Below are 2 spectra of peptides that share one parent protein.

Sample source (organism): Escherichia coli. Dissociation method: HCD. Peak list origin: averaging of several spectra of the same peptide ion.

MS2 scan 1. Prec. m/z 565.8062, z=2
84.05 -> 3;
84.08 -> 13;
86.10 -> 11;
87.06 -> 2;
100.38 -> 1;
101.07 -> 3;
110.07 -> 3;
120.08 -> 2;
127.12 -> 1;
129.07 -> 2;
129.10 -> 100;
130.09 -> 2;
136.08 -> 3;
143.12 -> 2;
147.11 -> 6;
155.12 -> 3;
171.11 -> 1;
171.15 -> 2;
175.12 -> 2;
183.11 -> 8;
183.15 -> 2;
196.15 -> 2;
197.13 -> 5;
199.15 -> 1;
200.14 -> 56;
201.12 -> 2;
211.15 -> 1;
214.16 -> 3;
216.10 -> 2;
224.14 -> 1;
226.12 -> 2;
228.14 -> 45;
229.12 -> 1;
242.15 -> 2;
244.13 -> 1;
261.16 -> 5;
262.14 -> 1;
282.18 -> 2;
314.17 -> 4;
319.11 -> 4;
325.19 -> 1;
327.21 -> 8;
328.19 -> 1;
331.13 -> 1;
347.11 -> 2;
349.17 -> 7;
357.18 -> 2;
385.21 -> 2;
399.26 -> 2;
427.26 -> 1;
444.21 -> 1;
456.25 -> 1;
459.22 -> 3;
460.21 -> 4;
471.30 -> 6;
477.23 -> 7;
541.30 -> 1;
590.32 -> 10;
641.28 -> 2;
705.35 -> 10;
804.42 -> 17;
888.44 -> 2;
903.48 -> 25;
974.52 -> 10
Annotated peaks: 129.10 [a1] | 200.14 [a2] | 228.14 [b2] | 903.48 [y8] | 804.42 [y7] | 84.08 [K-NH3 immonium] | 86.10 [L/I immonium] | 705.35 [y6] | 590.32 [y5] | 974.52 [y9] | 327.21 [b3] | 349.17 [y3] | 477.23 [y4] | 147.11 [y1] | 314.17 [int VVD] | 460.21 [y4-NH3] | 84.05 [Q-NH3 immonium] | 214.16 [int IQ-CO] | 101.07 [Q immonium] | 459.22 [y4-H2O] | 130.09 [y1-NH3] | 242.15 [int IQ] | 171.15 [int VV-CO] | 357.18 [int DIQ] | 385.21 [int AVVD] | 201.12 [int DI-CO] | 216.10 [int QS] | 143.12 [int AV-CO] | 171.11 [int AV] | 456.25 [int VDIQ] | 444.21 [int DIQS] | 331.13 [int QSD] | 244.13 [y2-H2O] | 541.30 [b5] | 199.15 [int VV] | 229.12 [int DI] | 262.14 [y2] | 427.26 [int VVDI] | 328.19 [int VDI]
Ranked matches:
1. [+57.0215]-VAVVDIQSDK (almost certain, 99%)

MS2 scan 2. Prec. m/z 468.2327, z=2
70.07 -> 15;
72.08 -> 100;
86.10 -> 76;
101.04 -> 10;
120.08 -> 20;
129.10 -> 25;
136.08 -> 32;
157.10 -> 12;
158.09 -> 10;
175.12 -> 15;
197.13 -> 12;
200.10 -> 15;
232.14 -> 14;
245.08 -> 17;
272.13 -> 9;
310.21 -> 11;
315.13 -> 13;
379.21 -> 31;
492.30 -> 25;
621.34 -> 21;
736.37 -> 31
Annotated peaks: 72.08 [V immonium] | 86.10 [L/I immonium] | 736.37 [y6] | 379.21 [y3] | 492.30 [y4] | 621.34 [y5] | 120.08 [F immonium] | 245.08 [int DE] | 175.12 [y1] | 200.10 [b2] | 232.14 [y2] | 315.13 [b3] | 158.09 [y1-NH3] | 101.04 [b1]
Ranked matches:
1. [+43.0058]-GVDEIFGR (almost certain, 99%)

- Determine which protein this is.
  Sorbitol-6-phosphate 2-dehydrogenase (srlD, P05707).

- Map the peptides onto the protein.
  VAVVDIQSDK (29-38), GVDEIFGR (74-81).

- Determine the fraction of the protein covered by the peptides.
  Together they cover 18 out of 259 residues (7%).